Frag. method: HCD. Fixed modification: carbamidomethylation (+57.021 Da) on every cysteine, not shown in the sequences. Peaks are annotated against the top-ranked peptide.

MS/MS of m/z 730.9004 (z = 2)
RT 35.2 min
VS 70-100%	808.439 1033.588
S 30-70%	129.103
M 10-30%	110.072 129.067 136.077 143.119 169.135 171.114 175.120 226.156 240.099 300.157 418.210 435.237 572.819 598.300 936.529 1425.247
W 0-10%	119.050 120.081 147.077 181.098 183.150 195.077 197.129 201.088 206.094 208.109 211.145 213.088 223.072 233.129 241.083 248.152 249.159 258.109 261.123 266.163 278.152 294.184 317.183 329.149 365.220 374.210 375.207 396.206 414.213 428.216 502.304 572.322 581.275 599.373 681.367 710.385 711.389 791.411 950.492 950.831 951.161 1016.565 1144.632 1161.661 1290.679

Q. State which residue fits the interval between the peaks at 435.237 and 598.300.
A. Peak-to-peak difference 163.063; matches tyrosine (Y), residue mass 163.063.

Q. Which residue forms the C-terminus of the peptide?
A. R, that is, arginine.

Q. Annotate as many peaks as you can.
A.
y1 +R: 175.120
y3 +PY: 435.237
y4 +Y: 598.300
y5 +L: 711.389
y6 +P: 808.439
y7 +K: 936.529
y8 +P: 1033.588
y10 +EQ: 1290.679
y11 2+ +A: 681.367
b2 +VA: 171.114
b3 +E: 300.157
b4 +Q: 428.216
y3-NH3: 418.210
y4-NH3: 581.275
y6-NH3: 791.411
y6-NH3 2+: 396.206
y8-NH3: 1016.565
y9-NH3 2+: 572.819
a2: 143.119
int PL-CO: 183.150
int AE: 201.088
int PL: 211.145
int PK: 226.156
int YP-CO: 233.129
int EQ-H2O: 240.099
int EQ: 258.109
int YP: 261.123
int AEQ: 329.149
int PLY: 374.210
int KPLY: 502.304
imm Y: 136.077

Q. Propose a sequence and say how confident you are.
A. VAEQPKPLYPYR (99%)

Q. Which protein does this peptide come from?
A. Centrosomal protein of 76 kDa (CEP76, Q8TAP6), residues 443 to 454.

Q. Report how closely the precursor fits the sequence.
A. The mass error is +2.7 ppm, as the calculated m/z is 730.8985.

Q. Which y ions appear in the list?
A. y1, y3, y4, y5, y6, y7, y8, y10 and y11.

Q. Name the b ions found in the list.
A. b2, b3 and b4.